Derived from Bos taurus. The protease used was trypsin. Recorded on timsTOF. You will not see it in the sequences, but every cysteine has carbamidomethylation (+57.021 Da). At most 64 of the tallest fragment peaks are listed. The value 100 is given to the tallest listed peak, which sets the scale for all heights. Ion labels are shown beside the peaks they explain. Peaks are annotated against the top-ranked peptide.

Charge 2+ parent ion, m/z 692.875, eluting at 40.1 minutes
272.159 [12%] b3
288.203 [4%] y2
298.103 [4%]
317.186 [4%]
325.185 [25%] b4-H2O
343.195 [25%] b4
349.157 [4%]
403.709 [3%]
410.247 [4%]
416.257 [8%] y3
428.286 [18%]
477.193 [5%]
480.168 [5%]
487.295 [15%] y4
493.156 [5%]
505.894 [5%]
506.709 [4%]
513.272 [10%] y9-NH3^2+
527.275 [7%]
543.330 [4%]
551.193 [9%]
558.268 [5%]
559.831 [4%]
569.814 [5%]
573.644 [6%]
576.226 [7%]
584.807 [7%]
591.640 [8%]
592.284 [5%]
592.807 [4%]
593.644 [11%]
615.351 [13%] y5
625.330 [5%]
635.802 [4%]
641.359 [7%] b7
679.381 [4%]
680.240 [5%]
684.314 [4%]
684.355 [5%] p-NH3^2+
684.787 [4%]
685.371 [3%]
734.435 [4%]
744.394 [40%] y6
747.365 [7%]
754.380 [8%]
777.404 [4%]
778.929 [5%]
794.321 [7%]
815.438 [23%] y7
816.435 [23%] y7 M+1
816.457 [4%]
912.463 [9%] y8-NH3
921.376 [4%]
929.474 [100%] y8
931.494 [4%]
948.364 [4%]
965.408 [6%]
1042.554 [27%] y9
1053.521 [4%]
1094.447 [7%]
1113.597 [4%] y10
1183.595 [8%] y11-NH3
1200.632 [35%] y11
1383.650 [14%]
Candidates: {"AISALNAEQAQIR": "almost certain"}
Mods: none; Elemental formula: C58H101N19O20; Calculated monoisotopic mass: 1383.7470 Da; Backbone bonds with an ion: 10 of 12; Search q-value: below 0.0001